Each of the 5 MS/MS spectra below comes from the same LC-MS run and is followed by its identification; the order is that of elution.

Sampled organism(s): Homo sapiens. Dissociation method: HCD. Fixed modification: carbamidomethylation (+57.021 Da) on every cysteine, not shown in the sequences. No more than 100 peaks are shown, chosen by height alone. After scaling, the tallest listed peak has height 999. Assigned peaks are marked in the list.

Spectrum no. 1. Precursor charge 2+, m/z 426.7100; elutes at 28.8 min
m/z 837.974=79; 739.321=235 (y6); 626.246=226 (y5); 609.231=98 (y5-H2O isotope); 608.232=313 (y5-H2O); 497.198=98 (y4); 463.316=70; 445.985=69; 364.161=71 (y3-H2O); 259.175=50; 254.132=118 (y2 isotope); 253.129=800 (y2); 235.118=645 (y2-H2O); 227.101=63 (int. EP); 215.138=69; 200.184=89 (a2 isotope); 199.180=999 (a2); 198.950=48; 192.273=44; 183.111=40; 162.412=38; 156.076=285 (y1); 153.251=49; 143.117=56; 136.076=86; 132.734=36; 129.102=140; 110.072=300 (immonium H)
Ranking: {"ILEDEPH": "99%"}
Modifications: none; Bond coverage: 5 of 6; Protein: AT-rich interactive domain-containing protein 1A (ARID1A, O14497); Precursor neutral mass: 851.405 Da

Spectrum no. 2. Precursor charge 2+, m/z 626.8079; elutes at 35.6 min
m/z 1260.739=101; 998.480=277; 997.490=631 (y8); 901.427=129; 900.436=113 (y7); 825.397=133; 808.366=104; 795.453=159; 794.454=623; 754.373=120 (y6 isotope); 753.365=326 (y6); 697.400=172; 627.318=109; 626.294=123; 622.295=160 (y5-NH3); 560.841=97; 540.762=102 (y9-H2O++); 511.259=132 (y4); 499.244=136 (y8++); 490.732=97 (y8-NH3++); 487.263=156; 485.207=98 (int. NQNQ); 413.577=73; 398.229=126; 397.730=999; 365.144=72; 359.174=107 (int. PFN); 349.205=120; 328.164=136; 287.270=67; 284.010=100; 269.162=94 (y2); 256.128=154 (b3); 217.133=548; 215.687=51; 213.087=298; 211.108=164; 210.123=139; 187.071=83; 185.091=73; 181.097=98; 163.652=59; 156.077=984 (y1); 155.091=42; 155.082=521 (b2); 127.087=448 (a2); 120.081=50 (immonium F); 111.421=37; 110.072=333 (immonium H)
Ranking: {"GPTPFNQNQLH": "99%"}
Modifications: none; Bond coverage: 7 of 10; Protein: SWI/SNF-related matrix-associated actin-dependent regulator of chromatin subfamily A member 4 (SMARCA4, P51532); Precursor neutral mass: 1251.601 Da

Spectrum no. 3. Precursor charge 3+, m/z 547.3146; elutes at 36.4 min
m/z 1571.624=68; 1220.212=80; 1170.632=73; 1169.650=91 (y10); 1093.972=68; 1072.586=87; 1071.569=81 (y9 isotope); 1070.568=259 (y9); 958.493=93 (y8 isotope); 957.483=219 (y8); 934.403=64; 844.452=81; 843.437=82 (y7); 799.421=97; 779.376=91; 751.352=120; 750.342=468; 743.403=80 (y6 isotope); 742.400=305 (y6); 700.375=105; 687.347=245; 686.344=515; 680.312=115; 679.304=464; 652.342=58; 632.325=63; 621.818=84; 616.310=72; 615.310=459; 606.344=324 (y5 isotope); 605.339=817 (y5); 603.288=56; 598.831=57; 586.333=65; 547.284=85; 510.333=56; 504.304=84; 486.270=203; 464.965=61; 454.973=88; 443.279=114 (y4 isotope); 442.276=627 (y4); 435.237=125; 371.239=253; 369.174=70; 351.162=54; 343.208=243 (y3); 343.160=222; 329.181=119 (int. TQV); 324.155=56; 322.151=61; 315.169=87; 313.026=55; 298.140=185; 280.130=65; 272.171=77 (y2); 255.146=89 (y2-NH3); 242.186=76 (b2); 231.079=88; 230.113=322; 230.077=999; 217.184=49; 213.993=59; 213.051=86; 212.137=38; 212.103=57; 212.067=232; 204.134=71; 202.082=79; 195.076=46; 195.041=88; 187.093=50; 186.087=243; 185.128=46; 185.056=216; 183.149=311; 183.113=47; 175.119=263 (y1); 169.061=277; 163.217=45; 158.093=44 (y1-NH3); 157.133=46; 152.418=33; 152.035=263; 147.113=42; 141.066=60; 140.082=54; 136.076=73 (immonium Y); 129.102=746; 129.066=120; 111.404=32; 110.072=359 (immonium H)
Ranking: {"KLTQVLNTHYVAPR": "99%"}
Modifications: none; Bond coverage: 11 of 13; Precursor neutral mass: 1638.922 Da

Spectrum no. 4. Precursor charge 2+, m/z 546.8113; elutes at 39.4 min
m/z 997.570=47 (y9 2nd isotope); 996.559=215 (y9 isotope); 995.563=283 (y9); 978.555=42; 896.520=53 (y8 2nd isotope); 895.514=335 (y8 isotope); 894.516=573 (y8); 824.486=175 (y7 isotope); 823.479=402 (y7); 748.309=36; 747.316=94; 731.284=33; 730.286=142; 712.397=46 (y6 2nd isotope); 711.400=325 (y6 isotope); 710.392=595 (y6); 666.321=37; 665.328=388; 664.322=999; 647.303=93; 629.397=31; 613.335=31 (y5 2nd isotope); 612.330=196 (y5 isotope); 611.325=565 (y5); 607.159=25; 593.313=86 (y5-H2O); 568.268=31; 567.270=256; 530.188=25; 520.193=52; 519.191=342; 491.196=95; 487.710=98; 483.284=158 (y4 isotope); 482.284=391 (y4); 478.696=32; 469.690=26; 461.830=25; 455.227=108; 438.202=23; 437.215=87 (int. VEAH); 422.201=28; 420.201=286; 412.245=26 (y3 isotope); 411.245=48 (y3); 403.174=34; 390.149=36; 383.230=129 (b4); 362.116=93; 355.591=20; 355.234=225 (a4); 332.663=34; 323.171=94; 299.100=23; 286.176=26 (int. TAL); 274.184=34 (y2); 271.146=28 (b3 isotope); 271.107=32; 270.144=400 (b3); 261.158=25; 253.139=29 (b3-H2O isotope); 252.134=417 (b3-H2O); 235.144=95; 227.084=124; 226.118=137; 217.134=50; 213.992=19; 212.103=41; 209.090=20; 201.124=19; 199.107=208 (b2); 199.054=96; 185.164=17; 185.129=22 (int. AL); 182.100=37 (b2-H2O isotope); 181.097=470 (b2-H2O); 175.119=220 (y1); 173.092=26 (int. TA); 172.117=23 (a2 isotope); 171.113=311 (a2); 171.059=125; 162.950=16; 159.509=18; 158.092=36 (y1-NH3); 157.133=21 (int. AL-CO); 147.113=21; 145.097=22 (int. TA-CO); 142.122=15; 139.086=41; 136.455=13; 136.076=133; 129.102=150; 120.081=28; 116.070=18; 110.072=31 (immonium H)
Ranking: {"PTALVEAHVR": "99%"}
Modifications: none; Bond coverage: 9 of 9; Protein: SWI/SNF complex subunit SMARCC2 (SMARCC2, Q8TAQ2); Precursor neutral mass: 1091.608 Da

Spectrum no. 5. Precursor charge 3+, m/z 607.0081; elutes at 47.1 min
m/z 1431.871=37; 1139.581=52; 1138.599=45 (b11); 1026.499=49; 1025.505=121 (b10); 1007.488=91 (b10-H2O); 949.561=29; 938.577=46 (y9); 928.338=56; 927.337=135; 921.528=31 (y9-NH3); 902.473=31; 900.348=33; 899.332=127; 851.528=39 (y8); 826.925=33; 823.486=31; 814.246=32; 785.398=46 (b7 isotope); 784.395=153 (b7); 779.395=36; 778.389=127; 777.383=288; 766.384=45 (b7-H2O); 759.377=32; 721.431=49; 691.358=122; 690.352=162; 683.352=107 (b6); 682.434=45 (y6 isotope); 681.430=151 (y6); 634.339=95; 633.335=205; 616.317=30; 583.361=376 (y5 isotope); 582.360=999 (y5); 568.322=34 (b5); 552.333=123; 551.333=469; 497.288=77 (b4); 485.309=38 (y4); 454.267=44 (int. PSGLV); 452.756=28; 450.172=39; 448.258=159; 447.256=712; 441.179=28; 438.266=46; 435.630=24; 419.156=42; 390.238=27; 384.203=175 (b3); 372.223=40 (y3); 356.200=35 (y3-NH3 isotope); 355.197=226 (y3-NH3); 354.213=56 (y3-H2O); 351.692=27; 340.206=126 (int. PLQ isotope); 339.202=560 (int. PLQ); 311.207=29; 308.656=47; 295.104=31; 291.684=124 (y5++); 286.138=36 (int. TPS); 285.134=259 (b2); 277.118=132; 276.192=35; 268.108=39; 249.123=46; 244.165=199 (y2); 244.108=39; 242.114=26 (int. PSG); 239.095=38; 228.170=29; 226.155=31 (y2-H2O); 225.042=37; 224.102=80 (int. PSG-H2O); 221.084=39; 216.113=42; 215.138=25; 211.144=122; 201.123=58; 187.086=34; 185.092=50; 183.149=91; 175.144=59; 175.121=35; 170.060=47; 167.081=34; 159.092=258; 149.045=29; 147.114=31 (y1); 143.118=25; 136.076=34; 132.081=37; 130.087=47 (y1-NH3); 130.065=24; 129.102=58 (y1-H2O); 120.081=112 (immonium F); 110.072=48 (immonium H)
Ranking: {"FHVLADTPSGLVPLQPK": "99%"}
Modifications: none; Bond coverage: 15 of 16; Protein: SWI/SNF complex subunit SMARCC2 (SMARCC2, Q8TAQ2); Precursor neutral mass: 1818.002 Da